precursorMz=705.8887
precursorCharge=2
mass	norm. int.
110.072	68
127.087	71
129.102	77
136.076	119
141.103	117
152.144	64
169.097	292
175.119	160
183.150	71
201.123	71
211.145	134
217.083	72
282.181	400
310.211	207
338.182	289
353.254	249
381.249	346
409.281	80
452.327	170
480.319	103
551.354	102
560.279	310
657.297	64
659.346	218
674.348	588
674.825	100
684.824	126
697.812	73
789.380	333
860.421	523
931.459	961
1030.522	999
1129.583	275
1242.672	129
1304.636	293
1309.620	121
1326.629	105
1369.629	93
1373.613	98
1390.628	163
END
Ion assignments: {"141.103": "a2", "169.097": "b2", "175.119": "y1", "183.150": "int PL-CO", "211.145": "int PL", "282.181": "b3", "310.211": "int PLV", "353.254": "a4", "381.249": "b4", "409.281": "int PLVV", "480.319": "b5", "551.354": "b6", "674.348": "y7", "789.380": "y8", "860.421": "y9", "931.459": "y10", "1030.522": "y11", "1129.583": "y12", "1242.672": "y13"}
Leading candidate: APLVVAADGANSAVR (prob. 99%)
Mods: none
Calculated mass: 1409.7627 Da
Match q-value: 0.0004
Precursor neutral mass: 1409.763 Da
Residues the ladder does not order: A1-P2, G9-V14

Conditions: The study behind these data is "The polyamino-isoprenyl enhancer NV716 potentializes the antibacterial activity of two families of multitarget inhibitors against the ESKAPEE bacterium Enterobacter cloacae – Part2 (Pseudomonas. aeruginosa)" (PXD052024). Taxon: Pseudomonas aeruginosa BWHPSA046. Target proteins of the cyclophostin/cyclipostin analog inhibitor probe CyC32yne were captured from a total lysate of Pseudomonas aeruginosa PAO1 by click-chemistry activity-based protein profiling. Probe-treated lysate was compared with a DMSO control lysate by label-free proteomics. Recorded for this sample: strain: PAO1; material: total cell lysate; extract: streptavidin enrichment of desthiobiotin-clicked proteins. Digestion was done with trypsin. Data acquired on Q Exactive Plus. Charge deconvolution was applied to those fragments whose charge was readable.